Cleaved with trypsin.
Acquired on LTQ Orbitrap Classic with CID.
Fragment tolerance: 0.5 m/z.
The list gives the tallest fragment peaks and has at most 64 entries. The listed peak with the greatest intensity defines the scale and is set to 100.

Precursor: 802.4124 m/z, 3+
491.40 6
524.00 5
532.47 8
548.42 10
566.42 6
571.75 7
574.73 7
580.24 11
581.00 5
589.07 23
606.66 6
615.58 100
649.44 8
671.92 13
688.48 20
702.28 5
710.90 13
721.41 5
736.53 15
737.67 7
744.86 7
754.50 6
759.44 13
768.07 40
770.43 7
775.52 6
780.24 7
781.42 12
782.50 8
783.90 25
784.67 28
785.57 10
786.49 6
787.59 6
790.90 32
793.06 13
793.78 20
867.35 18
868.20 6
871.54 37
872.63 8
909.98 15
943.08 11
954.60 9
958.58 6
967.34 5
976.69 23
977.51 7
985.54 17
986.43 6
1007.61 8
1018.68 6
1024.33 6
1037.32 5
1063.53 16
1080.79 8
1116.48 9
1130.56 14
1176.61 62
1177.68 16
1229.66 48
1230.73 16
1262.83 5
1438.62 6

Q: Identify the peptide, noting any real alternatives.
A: LDHQNLNEVLPFNPTAENIAR
Probability: 99%

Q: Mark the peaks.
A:
532.47,b9(2+)
589.07,b10(2+)
615.58,y11(2+)
671.92,y12(2+)
710.90,b12(2+)
768.07,b13(2+)
867.35,b15(2+)
871.54,y8
872.63,y8 isotope
985.54,y9
986.43,y9 isotope
1063.53,b9
1116.48,b20(2+)
1176.61,b10
1177.68,b10 isotope
1229.66,y11
1230.73,y11 isotope

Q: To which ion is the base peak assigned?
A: Peak at m/z 615.58, assigned y11(2+): the last 11 residues (PFNPTAENIAR), charge 2+.